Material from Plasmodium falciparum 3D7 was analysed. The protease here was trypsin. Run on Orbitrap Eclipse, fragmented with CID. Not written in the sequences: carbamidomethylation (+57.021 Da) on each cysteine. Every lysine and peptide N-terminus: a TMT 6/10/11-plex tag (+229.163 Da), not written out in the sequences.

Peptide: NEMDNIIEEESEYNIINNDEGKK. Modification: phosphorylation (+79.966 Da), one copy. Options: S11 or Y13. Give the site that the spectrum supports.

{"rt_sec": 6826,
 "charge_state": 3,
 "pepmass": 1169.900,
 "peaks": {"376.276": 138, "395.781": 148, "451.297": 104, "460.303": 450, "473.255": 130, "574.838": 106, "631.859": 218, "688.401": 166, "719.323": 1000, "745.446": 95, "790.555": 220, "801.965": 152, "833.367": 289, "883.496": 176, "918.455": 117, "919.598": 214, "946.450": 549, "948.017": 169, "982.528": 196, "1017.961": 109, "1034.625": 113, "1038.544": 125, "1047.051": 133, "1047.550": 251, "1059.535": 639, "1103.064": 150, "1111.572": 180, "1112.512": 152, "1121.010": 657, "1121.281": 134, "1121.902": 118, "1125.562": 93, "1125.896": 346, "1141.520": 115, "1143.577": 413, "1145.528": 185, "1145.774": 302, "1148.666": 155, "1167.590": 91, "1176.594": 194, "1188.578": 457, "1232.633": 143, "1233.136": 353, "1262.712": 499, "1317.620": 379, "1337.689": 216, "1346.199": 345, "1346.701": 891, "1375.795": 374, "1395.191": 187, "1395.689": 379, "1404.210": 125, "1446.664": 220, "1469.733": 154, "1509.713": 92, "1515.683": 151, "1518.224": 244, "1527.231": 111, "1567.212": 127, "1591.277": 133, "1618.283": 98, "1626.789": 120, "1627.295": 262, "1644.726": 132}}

The peptide is NEMDNIIEEES(+79.97)EYNIINNDEGKK; the site is S11. y11^2 at 883.496 and y12^2 at 948.017 can be matched with the modification on S11, but not with it on Y13.

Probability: 99%
Peak identities: b4 (719.323), y19-H3PO4^2+i (1346.701), b7 (1059.535), b6 (946.450), y7 (1262.712), b8 (1188.578), y4^2 (460.303), y19^2+i (1395.689), b9 (1317.620), y8 (1375.795), y17-H3PO4^2+i (1233.136), y19-H3PO4^2 (1346.199), b5 (833.367), y14-H3PO4^2+i (1047.550), y21^2 (1518.224), y3 (790.555), b10 (1446.664), y7^2 (631.859), y4 (919.598), y13-H3PO4^2 (982.528), y19^2 (1395.191), y15-H3PO4^2 (1111.572), y11^2 (883.496), y12^2 (948.017), y8^2 (688.401), y6 (1148.666), y10^2 (801.965), b11-H3PO4 (1515.683), y3^2 (395.781), y17-H3PO4^2 (1232.633), y1 (376.276), y14-H3PO4^2 (1047.051), b12-H3PO4 (1644.726), b2 (473.255), a6 (918.455), y5 (1034.625), y6^2 (574.838), y4-H2O^2 (451.297), y21-NH3^2 (1509.713)